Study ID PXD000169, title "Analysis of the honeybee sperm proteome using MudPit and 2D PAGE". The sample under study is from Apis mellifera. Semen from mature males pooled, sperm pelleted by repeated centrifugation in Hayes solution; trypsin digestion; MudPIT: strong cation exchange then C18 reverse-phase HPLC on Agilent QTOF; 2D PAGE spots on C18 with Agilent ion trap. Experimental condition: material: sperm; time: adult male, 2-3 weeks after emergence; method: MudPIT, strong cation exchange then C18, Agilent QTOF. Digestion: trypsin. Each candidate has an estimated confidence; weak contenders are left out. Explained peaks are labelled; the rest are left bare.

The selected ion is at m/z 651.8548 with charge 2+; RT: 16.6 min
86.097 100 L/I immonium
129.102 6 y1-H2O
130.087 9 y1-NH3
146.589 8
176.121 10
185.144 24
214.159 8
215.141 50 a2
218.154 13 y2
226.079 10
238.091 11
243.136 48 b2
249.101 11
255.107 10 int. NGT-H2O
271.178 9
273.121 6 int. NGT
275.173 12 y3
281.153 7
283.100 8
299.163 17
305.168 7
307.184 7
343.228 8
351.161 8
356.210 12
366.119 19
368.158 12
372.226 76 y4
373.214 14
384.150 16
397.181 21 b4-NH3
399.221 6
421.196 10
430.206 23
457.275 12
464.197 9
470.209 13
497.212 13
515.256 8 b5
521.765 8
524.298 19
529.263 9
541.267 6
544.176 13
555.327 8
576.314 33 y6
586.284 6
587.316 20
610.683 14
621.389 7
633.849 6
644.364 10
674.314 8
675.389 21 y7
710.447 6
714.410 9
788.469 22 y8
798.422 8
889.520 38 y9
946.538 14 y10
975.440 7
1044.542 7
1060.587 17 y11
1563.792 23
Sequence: IENGTIVGFPGAK
Chance of being right: 99%
Modified residues: none
Molecular formula: C59H95N15O18
Backbone bonds with an ion: 9 of 12
Protein's organism: Apis mellifera
Residues the ladder does not order: I1-E2, G8-F9, A12-K13